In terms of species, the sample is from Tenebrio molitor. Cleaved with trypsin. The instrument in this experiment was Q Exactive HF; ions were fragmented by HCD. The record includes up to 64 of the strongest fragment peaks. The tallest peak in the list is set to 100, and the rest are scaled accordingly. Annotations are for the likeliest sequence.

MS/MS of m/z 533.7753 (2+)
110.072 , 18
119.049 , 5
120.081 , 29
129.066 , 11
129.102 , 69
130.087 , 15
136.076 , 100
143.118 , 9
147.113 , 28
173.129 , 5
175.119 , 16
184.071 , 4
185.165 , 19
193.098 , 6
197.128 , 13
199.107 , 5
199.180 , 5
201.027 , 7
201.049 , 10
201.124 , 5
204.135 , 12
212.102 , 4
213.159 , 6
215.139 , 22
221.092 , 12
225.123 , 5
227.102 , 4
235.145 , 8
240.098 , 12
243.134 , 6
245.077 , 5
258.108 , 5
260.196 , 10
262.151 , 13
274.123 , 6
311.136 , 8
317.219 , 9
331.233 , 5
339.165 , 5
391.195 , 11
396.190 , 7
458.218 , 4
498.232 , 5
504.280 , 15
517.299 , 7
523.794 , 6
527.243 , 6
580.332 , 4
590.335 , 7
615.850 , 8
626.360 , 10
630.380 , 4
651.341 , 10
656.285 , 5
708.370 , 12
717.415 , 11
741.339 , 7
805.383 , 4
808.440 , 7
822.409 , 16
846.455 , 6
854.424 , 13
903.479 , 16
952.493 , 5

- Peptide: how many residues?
  Number of residues: 10.

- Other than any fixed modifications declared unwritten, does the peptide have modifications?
  No, none.

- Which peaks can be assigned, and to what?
  147.113 y1+ +K | 260.196 y2+ +I | 331.233 y3+ +A | 517.299 y5+ +AD | 630.380 y6+ +L | 717.415 y7+ +S | 846.455 y8+ +E | 903.479 y9+ +G | 221.092 b2+ +YG | 129.102 y1-H2O+ | 130.087 y1-NH3+ | 193.098 a2+ | 258.108 int ADA | 136.076 Imm-Y

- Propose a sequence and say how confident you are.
  * YGESLADAIK (99%)

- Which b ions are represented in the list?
  b2.

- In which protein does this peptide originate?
  Annexin (GEV33_004795, A0A8J6HML5), residues 485 to 494.

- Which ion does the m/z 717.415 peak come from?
  What appears at m/z 717.415 is y7+, namely the last 7 residues (SLADAIK), charge 1+.